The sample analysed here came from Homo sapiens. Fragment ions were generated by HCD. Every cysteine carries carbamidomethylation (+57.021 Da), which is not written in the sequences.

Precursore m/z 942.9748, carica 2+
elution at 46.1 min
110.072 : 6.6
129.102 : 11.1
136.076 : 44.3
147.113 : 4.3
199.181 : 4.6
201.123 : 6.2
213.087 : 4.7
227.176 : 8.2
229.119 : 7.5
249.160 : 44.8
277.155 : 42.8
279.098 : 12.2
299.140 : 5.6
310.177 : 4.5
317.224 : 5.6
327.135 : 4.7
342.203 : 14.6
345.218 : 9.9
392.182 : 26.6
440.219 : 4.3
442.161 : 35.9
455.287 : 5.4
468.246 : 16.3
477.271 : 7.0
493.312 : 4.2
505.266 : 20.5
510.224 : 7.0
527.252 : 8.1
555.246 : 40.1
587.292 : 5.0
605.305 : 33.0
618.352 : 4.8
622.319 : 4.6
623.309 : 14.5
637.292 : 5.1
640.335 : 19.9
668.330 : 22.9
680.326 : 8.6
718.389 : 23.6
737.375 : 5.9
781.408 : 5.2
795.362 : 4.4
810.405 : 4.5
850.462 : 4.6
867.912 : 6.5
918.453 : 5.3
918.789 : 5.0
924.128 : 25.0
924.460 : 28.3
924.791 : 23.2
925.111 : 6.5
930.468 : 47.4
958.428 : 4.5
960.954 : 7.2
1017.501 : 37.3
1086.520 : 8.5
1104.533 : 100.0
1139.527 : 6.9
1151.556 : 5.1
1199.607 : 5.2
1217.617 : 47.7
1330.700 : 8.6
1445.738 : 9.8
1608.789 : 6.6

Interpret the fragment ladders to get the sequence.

A neutral mass of 1883.935 Da follows from the precursor at m/z 942.9748 with charge 2+.

From the C-terminus, the y series, with water plus one proton (19.018) as its origin:
y1 147.113: +128.095 = K
y2 310.177: +163.064 = Y
y4 468.246: +158.069 = a gap that could be A + S, or G + T
y5 605.305: +137.059 = H
y6 718.389: +113.084 = L/I
y8 930.468: +212.079 = a gap that could be D + P
y9 1017.501: +87.033 = S
y10 1104.533: +87.032 = S
y11 1217.617: +113.084 = L/I
y12 1330.700: +113.083 = L/I
y13 1445.738: +115.038 = D
y14 1608.789: +163.051 = Y
Remainder from the last y ion to MH+: 276.15 = a gap that could be L/I + Y

b series | from N-terminus | start H+ (1.007):
b2 277.155: +276.148 = a gap that could be L/I + Y
b3 440.219: +163.064 = Y
b4 555.246: +115.027 = D
b5 668.330: +113.084 = L/I
b6 781.408: +113.078 = L/I

Sequence with mass gaps: (276.148 Da)YDLLSS(212.079 Da)LH(158.069 Da)YK. L stands for leucine or isoleucine, which have the same mass.

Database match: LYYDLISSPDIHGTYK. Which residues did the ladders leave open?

Gap 276.148 -> LY (276.147)
Gap 212.079 -> PD (212.080)
Gap 158.069 -> GT (158.069)
Its calculated mass is 1883.931 Da, and the precursor gives 1883.935.

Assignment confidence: confident
Peak annotations: immonium H = 110.072, y1-H2O = 129.102, immonium Y = 136.076, y1 = 147.113, int. LI-CO = 199.181, int. IS = 201.123, int. PD = 213.087, int. LI = 227.176, int. DL = 229.119, a2 = 249.160, b2 = 277.155, int. YD = 279.098, int. YY-CO = 299.140, y2 = 310.177, int. YY = 327.135, int. DLI = 342.203, int. YDL = 392.182, b3 = 440.219, int. YYD = 442.161, y4 = 468.246, int. YDLI = 505.266, a4 = 527.252, b4 = 555.246, y5-H2O = 587.292, y5 = 605.305, a5 = 640.335, b5 = 668.330, y6 = 718.389, b6 = 781.408, y8 = 930.468, y9 = 1017.501, y10-H2O = 1086.520, y10 = 1104.533, y11-H2O = 1199.607, y11 = 1217.617, y12 = 1330.700, y13 = 1445.738, y14 = 1608.789